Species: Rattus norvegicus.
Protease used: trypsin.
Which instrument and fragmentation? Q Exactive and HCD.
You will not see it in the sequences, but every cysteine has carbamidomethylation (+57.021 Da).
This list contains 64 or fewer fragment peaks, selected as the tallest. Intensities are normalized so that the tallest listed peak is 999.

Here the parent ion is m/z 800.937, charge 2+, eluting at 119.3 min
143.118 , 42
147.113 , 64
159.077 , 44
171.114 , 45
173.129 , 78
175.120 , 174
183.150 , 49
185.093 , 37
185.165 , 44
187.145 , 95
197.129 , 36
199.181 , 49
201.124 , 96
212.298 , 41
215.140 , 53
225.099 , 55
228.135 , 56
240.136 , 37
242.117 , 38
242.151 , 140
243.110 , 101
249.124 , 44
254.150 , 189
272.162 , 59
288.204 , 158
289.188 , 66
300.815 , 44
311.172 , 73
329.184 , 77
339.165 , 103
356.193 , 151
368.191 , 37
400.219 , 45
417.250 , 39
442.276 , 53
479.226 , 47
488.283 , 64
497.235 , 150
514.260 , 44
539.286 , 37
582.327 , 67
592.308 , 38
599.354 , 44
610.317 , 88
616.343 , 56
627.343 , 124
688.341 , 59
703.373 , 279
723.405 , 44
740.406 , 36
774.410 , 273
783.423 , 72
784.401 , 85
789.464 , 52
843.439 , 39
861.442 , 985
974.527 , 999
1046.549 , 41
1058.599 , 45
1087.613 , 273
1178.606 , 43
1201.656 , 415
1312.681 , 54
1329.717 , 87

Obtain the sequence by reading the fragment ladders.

With m/z 800.937 and charge 2+, the precursor has a neutral mass of 1599.859 Da.

We read the y series from the C-terminus, starting from water plus a proton (19.018):
y1 175.120: +156.102 = R
y2 288.204: +113.084 = L/I
y3 417.250: +129.046 = a mass that would fit E
y4 488.283: +71.033 = A
y5 616.343: +128.060 = Q
y6 703.373: +87.030 = S
y7 774.410: +71.037 = A
y8 861.442: +87.032 = S
y9 974.527: +113.085 = L/I
y10 1087.613: +113.086 = L/I
y11 1201.656: +114.043 = N
y12 1329.717: +128.061 = Q
How far from the last y ion to MH+? 271.15 = a gap, left open

b fragments, read from the N-terminus, starting with one proton (1.007):
b2 159.077: +158.070 = perhaps A + S, or G + T (order unknown)
b3 272.162: +113.085 = L/I
b4 400.219: +128.057 = Q
b5 514.260: +114.041 = N
b6 627.343: +113.083 = L/I

From these steps alone: (158.070 Da)LQNLLSASQA(129.046 Da)LR. L is written for L/I.

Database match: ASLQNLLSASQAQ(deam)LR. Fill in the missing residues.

158.070 Da is AS, whose residues add up to 158.069.
129.046 Da is Q(deam), whose residues add up to 129.043.
The peptide's calculated mass is 1599.858 Da.

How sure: 0.98
Labelled peaks: 159.077 b2 | 173.129 int. SL-CO | 175.120 y1 | 201.124 int. SL | 228.135 int. NL | 242.151 int. LQ | 243.110 int. QN | 254.150 b3-H2O | 272.162 b3 | 288.204 y2 | 311.172 int. SLQ-H2O | 329.184 int. SLQ | 356.193 int. LQN | 400.219 b4 | 417.250 y3 | 488.283 y4 | 497.235 b5-NH3 | 514.260 b5 | 599.354 a6 | 610.317 b6-NH3 | 616.343 y5 | 627.343 b6 | 703.373 y6 | 723.405 b7-NH3 | 774.410 y7 | 843.439 y8-H2O | 861.442 y8 | 974.527 y9 | 1087.613 y10 | 1201.656 y11 | 1312.681 y12-NH3 | 1329.717 y12